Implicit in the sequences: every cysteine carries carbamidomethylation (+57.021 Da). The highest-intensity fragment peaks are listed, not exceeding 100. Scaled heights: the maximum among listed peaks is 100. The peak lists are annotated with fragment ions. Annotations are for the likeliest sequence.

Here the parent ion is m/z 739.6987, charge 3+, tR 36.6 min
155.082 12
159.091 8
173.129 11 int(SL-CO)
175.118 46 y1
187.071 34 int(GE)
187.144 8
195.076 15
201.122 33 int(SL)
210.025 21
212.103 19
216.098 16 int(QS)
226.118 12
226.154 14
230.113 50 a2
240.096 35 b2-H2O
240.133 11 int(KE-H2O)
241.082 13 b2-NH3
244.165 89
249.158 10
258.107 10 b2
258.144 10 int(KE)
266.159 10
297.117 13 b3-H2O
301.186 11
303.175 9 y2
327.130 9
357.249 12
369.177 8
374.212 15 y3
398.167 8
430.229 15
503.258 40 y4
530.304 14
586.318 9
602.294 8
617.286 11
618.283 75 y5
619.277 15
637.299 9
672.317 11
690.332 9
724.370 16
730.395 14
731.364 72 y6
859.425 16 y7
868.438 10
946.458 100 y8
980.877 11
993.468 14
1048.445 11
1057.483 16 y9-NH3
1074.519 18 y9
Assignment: EQGELKEQSLQSQLDEAQR at M+1 - strong
Mods: none | Formula: C90H150N28O37 | Theoretical neutral mass: 2215.0717 Da | Share of listed intensity explained: 59% | Observed mass: 2216.074 Da (M+1 peak)

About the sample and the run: The material is from Homo sapiens. Protease for the digest: trypsin. Fragmentation was carried out by HCD.